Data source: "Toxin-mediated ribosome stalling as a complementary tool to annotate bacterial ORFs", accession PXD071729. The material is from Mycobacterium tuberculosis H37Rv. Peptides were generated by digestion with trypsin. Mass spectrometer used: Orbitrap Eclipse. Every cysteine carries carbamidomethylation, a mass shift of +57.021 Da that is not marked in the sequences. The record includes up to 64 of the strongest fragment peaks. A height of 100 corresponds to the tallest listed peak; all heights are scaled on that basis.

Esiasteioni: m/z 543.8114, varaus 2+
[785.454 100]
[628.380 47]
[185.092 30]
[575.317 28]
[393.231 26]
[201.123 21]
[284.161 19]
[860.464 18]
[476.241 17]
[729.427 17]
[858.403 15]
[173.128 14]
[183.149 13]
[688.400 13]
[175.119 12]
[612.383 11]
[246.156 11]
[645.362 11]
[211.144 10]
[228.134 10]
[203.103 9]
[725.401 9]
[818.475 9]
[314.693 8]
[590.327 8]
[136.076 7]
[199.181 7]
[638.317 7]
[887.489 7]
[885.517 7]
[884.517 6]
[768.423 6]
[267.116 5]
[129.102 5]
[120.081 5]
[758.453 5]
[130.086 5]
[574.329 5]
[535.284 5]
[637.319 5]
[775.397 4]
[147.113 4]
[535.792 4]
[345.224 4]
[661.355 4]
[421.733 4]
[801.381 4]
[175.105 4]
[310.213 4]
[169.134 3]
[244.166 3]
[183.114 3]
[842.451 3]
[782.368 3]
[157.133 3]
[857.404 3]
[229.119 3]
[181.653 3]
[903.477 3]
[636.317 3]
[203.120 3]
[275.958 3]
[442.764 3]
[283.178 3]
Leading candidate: TTVPLVTEAR
Certainty: secure
Chemical formula: C47H83N13O16
Calculated monoisotopic mass: 1085.6081 Da
Precursor error: +0.2 ppm
Matched intensity: 54%
Bonds covered: 7 of 9
Protein: Phosphoenolpyruvate carboxykinase [GTP] (pckG, P9WIH3)
Measured neutral mass: 1085.608 Da
Order not shown by the fragments: T7-E8
Peaks accounted for:
[785.454 100] = y7
[628.380 47] = ?
[185.092 30] = b2-H2O
[575.317 28] = y5
[393.231 26] = y7 2+
[201.123 21] = internal-TV
[284.161 19] = b3-H2O
[860.464 18] = ?
[476.241 17] = y4
[729.427 17] = ?
[858.403 15] = ?
[173.128 14] = internal-TV-CO
[183.149 13] = internal-PL-CO
[688.400 13] = y6
[175.119 12] = y1
[612.383 11] = ?
[246.156 11] = y2
[645.362 11] = ?
[211.144 10] = internal-PL
[228.134 10] = ?
[203.103 9] = b2
[725.401 9] = ?
[818.475 9] = ?
[314.693 8] = ?
[590.327 8] = ?
[136.076 7] = ?
[199.181 7] = ?
[638.317 7] = ?
[887.489 7] = ?
[885.517 7] = y8 M+1
[884.517 6] = y8
[768.423 6] = y7-NH3
[267.116 5] = ?
[129.102 5] = ?
[120.081 5] = ?
[758.453 5] = ?
[130.086 5] = ?
[574.329 5] = ?
[535.284 5] = ?
[637.319 5] = ?
[775.397 4] = ?
[147.113 4] = ?
[535.792 4] = ?
[345.224 4] = ?
[661.355 4] = ?
[421.733 4] = ?
[801.381 4] = ?
[175.105 4] = a2
[310.213 4] = internal-VPL
[169.134 3] = ?
[244.166 3] = ?
[183.114 3] = internal-TV-H2O
[842.451 3] = ?
[782.368 3] = ?
[157.133 3] = ?
[857.404 3] = ?
[229.119 3] = ?
[181.653 3] = ?
[903.477 3] = ?
[636.317 3] = ?
[203.120 3] = ?
[275.958 3] = ?
[442.764 3] = y8 2+
[283.178 3] = ?